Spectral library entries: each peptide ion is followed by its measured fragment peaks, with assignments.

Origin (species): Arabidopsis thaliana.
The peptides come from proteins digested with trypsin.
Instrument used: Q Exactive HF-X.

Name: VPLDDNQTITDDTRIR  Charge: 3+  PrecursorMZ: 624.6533
110.072	5	?
110.092	2	?
116.071	3	?
116.730	2	?
118.466	3	?
120.081	4	?
120.155	3	?
128.402	2	?
128.756	3	?
129.103	24	?
130.050	3	?
145.061	5	?
156.725	3	?
172.318	3	?
175.120	5	y1
177.033	4	?
181.061	3	?
183.150	10	?
197.129	3	b2
197.931	3	?
201.123	3	?
211.144	5	?
215.256	58	?
229.118	3	?
244.040	11	?
245.047	3	?
262.051	6	?
273.179	6	y4^2+
288.065	16	?
288.195	3	?
295.096	4	?
298.752	3	?
300.066	41	?
301.151	3	?
306.206	9	?
324.217	5	?
328.048	3	?
330.693	3	y5^2+
380.244	19	?
382.259	3	?
398.254	100	?
400.270	4	?
462.120	4	?
483.534	3	?
526.301	14	?
545.354	5	y4
545.793	3	y9^2+
588.251	6	?
591.629	15	y15^3+
606.260	34	?
606.310	6	?
610.249	3	?
666.848	10	y11^2+
724.361	7	y12^2+
781.872	26	y13^2+
829.907	3	y14-NH3^2+
838.415	23	y14^2+
878.436	3	y15-NH3^2+
886.941	8	y15^2+
1099.354	3	?
1159.613	3	?
1461.016	3	?
1716.419	3	?
1876.270	3	?
Confidence in the match: 0.99

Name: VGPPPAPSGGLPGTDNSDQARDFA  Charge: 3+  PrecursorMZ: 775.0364
106.044	9	?
110.072	19	?
112.022	9	?
114.418	8	?
120.081	66	immonium F
129.103	42	a2
142.145	10	?
155.082	30	int. GP
166.050	11	?
194.045	9	?
195.114	10	int. PP
252.443	9	?
253.799	9	?
267.660	9	?
277.260	9	?
301.187	27	?
303.885	10	?
351.204	11	b4
363.203	37	int. PPPA
371.156	29	int. PGTD
384.226	11	?
392.231	11	?
420.223	16	?
451.188	11	?
451.232	12	?
491.297	11	a6
508.252	12	y4
519.292	25	b6
552.315	11	?
579.241	13	?
579.287	25	y5
591.986	13	?
592.996	22	?
638.784	19	?
652.781	16	?
661.331	15	?
677.358	12	?
688.298	18	y13-H2O^2+
688.795	27	y13-NH3^2+
697.302	100	y13^2+
703.372	10	b8
705.706	17	?
707.348	36	y6
721.416	10	?
746.418	20	?
799.404	15	b10-H2O
817.417	25	b10
822.372	27	y7
872.856	11	?
902.510	14	a11
902.904	14	y18^2+
909.408	30	y8
912.504	14	b11-H2O
930.504	41	b11
948.620	12	?
966.452	13	?
1023.450	36	y9
1035.483	21	y21^2+
1138.474	21	y10
1239.519	14	y11
1296.544	29	y12
1358.576	14	?
1375.588	14	y13-H2O
1393.594	53	y13
Confidence in the match: 0.99

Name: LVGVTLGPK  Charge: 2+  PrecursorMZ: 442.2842
100.076	11	?
102.055	2	?
110.072	6	?
112.022	3	?
116.071	3	?
120.081	9	?
122.081	2	?
127.039	2	?
129.102	28	y1-H2O
130.050	2	?
130.087	3	y1-NH3
131.053	4	?
136.062	3	?
143.118	69	int. LG-CO
145.061	2	?
147.048	4	?
147.113	4	y1
148.043	4	?
148.061	2	?
157.097	3	int. VG
158.093	3	?
162.059	3	?
171.113	10	int. LG
175.119	11	?
183.149	2	?
184.074	3	?
185.165	71	a2
185.175	2	?
191.106	2	?
197.129	2	?
211.144	2	?
213.160	13	b2
214.038	3	?
215.376	27	?
226.155	6	y2-H2O
227.128	3	?
240.135	3	int. GVT-H2O
244.166	20	y2
245.138	5	?
258.145	6	int. GVT
270.181	3	b3
271.176	7	?
283.155	2	?
283.176	2	y3-H2O
288.202	3	?
301.168	2	?
301.187	29	y3
306.207	2	?
324.094	3	?
353.217	2	?
381.248	2	?
385.135	4	?
414.271	9	y4
424.189	3	?
424.233	4	?
424.264	2	?
425.284	2	?
428.250	2	?
481.745	3	?
515.320	13	y5
555.278	3	?
614.388	4	y6
671.409	100	y7
770.476	24	y8
Confidence in the match: 0.99